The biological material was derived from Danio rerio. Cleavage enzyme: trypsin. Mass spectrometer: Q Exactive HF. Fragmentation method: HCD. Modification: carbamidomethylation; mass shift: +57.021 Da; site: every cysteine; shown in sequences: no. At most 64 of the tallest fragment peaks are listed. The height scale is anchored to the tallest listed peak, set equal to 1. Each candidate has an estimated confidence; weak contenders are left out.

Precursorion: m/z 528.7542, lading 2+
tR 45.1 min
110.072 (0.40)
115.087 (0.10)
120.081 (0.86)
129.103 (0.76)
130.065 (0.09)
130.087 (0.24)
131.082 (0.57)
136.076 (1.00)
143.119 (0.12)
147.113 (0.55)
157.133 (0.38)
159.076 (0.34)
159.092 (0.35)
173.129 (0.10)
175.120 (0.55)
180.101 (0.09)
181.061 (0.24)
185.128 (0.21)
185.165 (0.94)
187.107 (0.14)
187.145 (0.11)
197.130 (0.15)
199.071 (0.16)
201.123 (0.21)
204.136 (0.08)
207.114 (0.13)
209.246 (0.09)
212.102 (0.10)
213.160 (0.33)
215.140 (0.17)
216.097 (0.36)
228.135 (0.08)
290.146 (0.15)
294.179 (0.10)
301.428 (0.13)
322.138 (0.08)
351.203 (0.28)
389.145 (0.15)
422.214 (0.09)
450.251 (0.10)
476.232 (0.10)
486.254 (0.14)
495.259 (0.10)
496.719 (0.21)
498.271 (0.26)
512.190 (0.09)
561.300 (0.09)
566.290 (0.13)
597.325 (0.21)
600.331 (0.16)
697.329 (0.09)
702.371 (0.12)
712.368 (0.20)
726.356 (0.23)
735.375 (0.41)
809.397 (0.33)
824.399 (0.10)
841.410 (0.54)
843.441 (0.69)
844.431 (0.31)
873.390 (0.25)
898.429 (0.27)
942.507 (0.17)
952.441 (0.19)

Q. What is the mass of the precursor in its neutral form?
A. 1055.494 Da, which is the difference m/z − 1.00728 multiplied by 2.

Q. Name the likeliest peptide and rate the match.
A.
* SQEDVFGFK, 0.99

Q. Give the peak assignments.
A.
120.081 imm F
129.103 y1-H2O
130.087 y1-NH3
147.113 y1
199.071 b2-NH3
216.097 b2
294.179 y2
351.203 y3
476.232 y8-H2O^2+
498.271 y4
712.368 y6
841.410 y7
952.441 y8-NH3

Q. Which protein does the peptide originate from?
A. Lysosomal Pro-X carboxypeptidase (prcp, A0A8M3ASI7), residues 266 to 274.